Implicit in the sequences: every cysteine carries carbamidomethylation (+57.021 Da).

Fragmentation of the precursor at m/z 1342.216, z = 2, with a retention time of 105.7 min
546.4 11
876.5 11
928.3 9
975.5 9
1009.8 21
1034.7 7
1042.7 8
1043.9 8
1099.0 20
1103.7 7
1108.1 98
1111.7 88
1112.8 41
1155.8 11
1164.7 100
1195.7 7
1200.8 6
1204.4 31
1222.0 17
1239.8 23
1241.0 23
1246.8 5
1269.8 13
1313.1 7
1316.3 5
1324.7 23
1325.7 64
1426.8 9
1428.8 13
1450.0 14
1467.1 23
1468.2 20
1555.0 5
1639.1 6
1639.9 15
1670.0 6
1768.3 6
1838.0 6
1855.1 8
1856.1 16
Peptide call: QIDIPVYSEGDQVKPQQIVTNALK [90%]
Modified residues: none
Chemical formula: C119H195N31O39
Theoretical neutral mass: 2682.4228 Da
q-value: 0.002
Organism: Staphylococcus aureus
Measured neutral mass: 2682.417 Da
Order not shown by the fragments: Q1-I2, D3-V6, S8-E9, G10-D11, Q12-V13, Q16-V19, T20-K24
Peaks accounted for: 546.4 y5, 1111.7 y10, 1239.8 y11, 1467.1 y13, 1639.1 y15, 1855.1 y17, 928.3 y17 2+, 1009.8 y18 2+, 1222.0 y22 2+, 1670.0 b15, 1450.0 y13-NH3, 1838.0 y17-NH3, 1200.8 b11-NH3, 1426.8 b13-H2O, 1555.0 b14-H2O, 1112.8 y10 M+1, 1241.0 y11 M+1, 1468.2 y13 M+1

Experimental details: Organism(s): Staphylococcus aureus subsp. aureus str. Newman. Experimental condition: strain: Newman; material: cells; medium: chemically defined medium without methionine; treatment: methionine addition after methionine deprivation; dose: 10 mM methionine; time: 240 min after methionine addition; method: Orbitrap Elite, label-free. The digestion used trypsin. The data were collected using CID fragmentation. Fragment tolerance: 0.5 m/z.